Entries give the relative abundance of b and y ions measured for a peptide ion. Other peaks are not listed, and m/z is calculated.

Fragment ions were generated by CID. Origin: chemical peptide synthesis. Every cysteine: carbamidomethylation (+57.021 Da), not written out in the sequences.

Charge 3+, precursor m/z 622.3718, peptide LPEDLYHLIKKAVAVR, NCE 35
1094.588 = 7 b9
981.504 = 7 b8
884.604 = 7 y8
876.512 = 70 y15(2+)
868.420 = 7 b7
845.998 = 7 b15(2+)
827.986 = 100 y14(2+)
771.520 = 11 y7
763.464 = 52 y13(2+)
760.945 = 4 b13(2+)
711.411 = 7 b12(2+)
705.951 = 26 y12(2+)
675.893 = 11 b11(2+)
649.409 = 22 y11(2+)
643.425 = 19 y6
611.845 = 4 b10(2+)
568.298 = 19 b5
515.330 = 22 y5
499.348 = 7 y9(2+)
491.256 = 7 b8(2+)
455.214 = 4 b4
444.293 = 7 y4
434.714 = 4 b7(2+)
386.264 = 7 y7(2+)

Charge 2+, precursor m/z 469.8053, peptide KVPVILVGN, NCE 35
810.508 = 2 y8
806.550 = 24 b8
749.528 = 84 b7
711.440 = 54 y7
650.460 = 41 b6
614.387 = 3 y6
537.376 = 100 b5
515.319 = 52 y5
424.292 = 41 b4
403.779 = 21 b8(2+)
402.235 = 89 y4
375.268 = 6 b7(2+)
325.734 = 4 b6(2+)
289.151 = 21 y3
228.171 = 17 b2
190.082 = 35 y2

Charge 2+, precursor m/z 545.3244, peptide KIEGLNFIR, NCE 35
961.547 = 60 y8
915.530 = 7 b8
848.462 = 100 y7
802.446 = 3 b7
719.420 = 51 y6
662.398 = 5 y5
655.377 = 2 b6
549.314 = 2 y4
481.277 = 2 y8(2+)
435.271 = 4 y3
424.735 = 1 y7(2+)
401.727 = 5 b7(2+)
371.229 = 9 b3
331.703 = 4 y5(2+)
288.203 = 4 y2
242.186 = 7 b2
175.119 = 5 y1

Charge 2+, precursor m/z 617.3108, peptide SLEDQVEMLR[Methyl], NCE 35
1045.487 = 27 b9
1033.498 = 71 y8
932.403 = 14 b8
904.456 = 70 y7
801.362 = 17 b7
789.429 = 36 y6
672.320 = 36 b6
661.370 = 54 y5
573.251 = 38 b5
562.302 = 100 y4
517.253 = 54 y8(2+)
445.193 = 13 b4
433.259 = 41 y3
395.218 = 1 y6(2+)
331.189 = 1 y5(2+)
330.166 = 12 b3
302.219 = 25 y2
201.123 = 18 b2
189.135 = 12 y1

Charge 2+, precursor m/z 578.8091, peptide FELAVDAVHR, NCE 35
1009.543 = 2 y9
982.499 = 13 b9
880.500 = 60 y8
845.440 = 8 b8
767.416 = 77 y7
746.372 = 7 b7
696.379 = 93 y6
675.335 = 10 b6
597.310 = 100 y5
560.308 = 37 b5
505.275 = 12 y9(2+)
491.753 = 1 b9(2+)
482.283 = 36 y4
461.239 = 30 b4
440.754 = 94 y8(2+)
411.246 = 17 y3
390.202 = 33 b3
384.212 = 8 y7(2+)
348.693 = 9 y6(2+)
312.178 = 18 y2
277.118 = 61 b2
175.119 = 7 y1

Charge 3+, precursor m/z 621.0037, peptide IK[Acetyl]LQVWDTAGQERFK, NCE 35
936.490 = 2 y8
874.460 = 18 y14(2+)
789.407 = 100 y13(2+)
764.405 = 2 y6
732.865 = 12 y12(2+)
668.836 = 6 y11(2+)
526.262 = 1 y9(2+)
525.340 = 1 b4
468.749 = 6 y8(2+)
450.282 = 1 y3
397.281 = 4 b3
284.197 = 11 b2